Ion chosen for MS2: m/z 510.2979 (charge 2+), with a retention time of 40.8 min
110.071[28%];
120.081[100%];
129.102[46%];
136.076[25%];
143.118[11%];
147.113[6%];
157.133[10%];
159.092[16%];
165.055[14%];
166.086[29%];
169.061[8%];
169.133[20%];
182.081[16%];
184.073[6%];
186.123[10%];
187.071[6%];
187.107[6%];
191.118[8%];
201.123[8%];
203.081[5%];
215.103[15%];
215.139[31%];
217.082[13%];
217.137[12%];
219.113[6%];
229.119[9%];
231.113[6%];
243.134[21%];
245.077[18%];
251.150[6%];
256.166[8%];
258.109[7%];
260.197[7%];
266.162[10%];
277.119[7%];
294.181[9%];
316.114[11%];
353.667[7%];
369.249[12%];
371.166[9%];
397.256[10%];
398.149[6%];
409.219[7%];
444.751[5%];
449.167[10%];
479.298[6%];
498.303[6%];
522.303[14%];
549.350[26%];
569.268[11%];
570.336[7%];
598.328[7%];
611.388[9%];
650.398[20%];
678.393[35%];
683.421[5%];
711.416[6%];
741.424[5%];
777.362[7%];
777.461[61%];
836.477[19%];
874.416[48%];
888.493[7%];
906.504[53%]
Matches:
  IEVEVRKF | 99%
PTMs: none; Calculated monoisotopic mass: 1018.5811 Da; Intensity explained: 38%; Cleavages seen: 6 of 7; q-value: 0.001; From protein: Nucleolar protein 11 (NOL11, Q9H8H0); Protein positions: 413-420; Observed mass: 1018.581 Da; Order not shown by the fragments: V5-R6
Assigned peaks:
166.086 → y1
294.181 → y2
549.350 → y4
678.393 → y5
777.461 → y6
906.504 → y7
243.134 → b2
888.493 → y7-H2O
444.751 → y7-H2O^2+
215.139 → a2
120.081 → F immonium

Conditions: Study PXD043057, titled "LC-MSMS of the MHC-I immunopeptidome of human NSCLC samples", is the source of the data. Species: Homo sapiens. Experimental condition: material: lung tumor tissue; clinical group: non-small cell lung carcinoma; extract: MHC class I immunoprecipitation (W6/32), eluted peptides. Sample preparation did not include digestion with a protease. The data come from orbitrap.